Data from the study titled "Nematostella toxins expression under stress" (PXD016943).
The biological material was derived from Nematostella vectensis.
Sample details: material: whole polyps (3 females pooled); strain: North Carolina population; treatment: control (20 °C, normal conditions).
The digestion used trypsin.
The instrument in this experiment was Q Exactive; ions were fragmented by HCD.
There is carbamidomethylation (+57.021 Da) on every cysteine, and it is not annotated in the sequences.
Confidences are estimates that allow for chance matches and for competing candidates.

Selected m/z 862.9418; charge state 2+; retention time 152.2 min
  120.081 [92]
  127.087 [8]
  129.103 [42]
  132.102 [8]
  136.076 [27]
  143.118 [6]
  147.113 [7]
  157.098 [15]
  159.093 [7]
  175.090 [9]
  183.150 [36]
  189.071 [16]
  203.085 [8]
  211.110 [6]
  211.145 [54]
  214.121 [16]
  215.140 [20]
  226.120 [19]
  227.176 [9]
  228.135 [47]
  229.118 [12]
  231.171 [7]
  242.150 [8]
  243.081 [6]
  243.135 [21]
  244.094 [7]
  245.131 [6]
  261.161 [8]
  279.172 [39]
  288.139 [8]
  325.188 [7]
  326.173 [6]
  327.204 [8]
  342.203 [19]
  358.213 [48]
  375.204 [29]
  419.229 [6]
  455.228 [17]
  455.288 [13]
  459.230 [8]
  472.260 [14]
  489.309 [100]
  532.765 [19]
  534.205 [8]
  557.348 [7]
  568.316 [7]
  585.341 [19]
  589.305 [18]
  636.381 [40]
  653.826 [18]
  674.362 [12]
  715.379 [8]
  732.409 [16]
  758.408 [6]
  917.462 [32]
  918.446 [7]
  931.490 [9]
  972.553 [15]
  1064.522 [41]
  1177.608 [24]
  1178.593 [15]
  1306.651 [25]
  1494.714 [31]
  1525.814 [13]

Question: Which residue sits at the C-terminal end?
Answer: Leucine or isoleucine [L/I].

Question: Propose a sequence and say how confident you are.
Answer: RAAFDIDQFLEMGVI
Confidence: 0.99

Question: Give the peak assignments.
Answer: {"y1": 132.102, "y2": 231.171, "y4": 419.229, "b6": 674.362, "b8": 917.462, "b8^2+": 459.230, "b9": 1064.522, "b9^2+": 532.765, "b10": 1177.608, "b10^2+": 589.305, "b11": 1306.651, "b11^2+": 653.826, "b13": 1494.714, "int. MGV": 288.139, "F immonium": 120.081}

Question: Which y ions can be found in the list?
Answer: y1, y2 and y4.